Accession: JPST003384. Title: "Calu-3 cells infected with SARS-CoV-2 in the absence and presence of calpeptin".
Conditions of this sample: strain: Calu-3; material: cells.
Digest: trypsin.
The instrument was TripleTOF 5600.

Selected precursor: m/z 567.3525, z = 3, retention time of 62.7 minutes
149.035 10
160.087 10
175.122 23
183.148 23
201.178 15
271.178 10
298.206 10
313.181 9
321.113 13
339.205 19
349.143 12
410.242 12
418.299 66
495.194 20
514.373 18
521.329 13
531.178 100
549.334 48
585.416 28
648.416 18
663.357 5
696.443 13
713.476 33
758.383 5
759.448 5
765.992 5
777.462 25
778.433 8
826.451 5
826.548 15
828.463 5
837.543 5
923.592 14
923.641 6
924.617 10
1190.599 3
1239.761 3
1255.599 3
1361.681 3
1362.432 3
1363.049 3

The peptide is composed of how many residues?
Its length is 12 residues.

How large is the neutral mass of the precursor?
1699.036 Da; that is (m/z − 1.00728) times 3.

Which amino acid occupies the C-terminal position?
R, that is, arginine.

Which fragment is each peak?
418.299 is b1, 549.334 is b2, 713.476 is y6, 585.416 is y5, 777.462 is b4, 175.122 is y1, 339.205 is int. PLQ, 648.416 is b3, 514.373 is y4, 826.548 is y7, 923.592 is y8, 696.443 is y6-NH3, 410.242 is int. PLQA, 271.178 is y2-NH3, 759.448 is b4-H2O

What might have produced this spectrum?
[iTRAQ8plex]-LMVEPLQAILIR
Estimated confidence: 0.99

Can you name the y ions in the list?
y1, y4, y5, y6, y7 and y8.

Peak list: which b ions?
b1, b2, b3 and b4.

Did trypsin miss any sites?
No site was missed.